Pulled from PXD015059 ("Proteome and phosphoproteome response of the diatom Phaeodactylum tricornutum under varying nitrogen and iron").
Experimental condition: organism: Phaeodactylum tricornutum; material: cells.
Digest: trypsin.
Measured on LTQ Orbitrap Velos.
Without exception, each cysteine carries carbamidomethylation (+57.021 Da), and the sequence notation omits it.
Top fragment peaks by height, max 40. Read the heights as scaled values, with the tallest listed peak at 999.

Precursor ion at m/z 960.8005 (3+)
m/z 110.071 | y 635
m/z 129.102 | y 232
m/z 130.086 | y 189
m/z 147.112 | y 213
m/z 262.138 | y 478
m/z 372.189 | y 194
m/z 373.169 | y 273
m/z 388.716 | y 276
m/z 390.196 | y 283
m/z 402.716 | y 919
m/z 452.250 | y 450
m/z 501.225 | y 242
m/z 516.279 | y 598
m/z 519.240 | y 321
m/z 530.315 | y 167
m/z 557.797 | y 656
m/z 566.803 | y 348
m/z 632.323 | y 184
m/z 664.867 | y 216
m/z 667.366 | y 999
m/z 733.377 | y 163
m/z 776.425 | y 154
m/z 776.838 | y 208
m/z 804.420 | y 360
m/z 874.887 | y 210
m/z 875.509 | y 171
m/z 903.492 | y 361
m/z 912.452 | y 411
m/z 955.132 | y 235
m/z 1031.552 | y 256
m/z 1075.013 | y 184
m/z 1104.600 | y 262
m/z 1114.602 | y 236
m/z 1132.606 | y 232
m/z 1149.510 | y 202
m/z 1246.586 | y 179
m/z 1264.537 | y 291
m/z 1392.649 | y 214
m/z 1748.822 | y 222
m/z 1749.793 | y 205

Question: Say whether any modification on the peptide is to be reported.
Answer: No reportable modification.

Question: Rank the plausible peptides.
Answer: RPYIHHVQTPVCKDCQQTLEQDK
P(correct): 99%

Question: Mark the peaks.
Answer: 110.071 (imm(H)) | 129.102 (y1-H2O) | 130.086 (y1-NH3) | 147.112 (y1) | 262.138 (y2) | 372.189 (y3-H2O) | 373.169 (y3-NH3) | 390.196 (y3) | 402.716 (b6^2) | 452.250 (b7^2) | 501.225 (y4-H2O) | 516.279 (b8^2) | 519.240 (y4) | 530.315 (b4) | 557.797 (b9-H2O^2) | 566.803 (b9^2) | 632.323 (y5) | 664.867 (b11^2) | 667.366 (b5) | 733.377 (y6) | 776.425 (a6) | 776.838 (y12^2) | 804.420 (b6) | 874.887 (y14^2) | 903.492 (b7) | 955.132 (p-NH3^3) | 1031.552 (b8) | 1104.600 (a9) | 1114.602 (b9-H2O) | 1132.606 (b9) | 1149.510 (y9) | 1264.537 (y10) | 1392.649 (y11) | 1748.822 (y14)

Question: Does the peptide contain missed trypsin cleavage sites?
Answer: 1 altogether: after K13.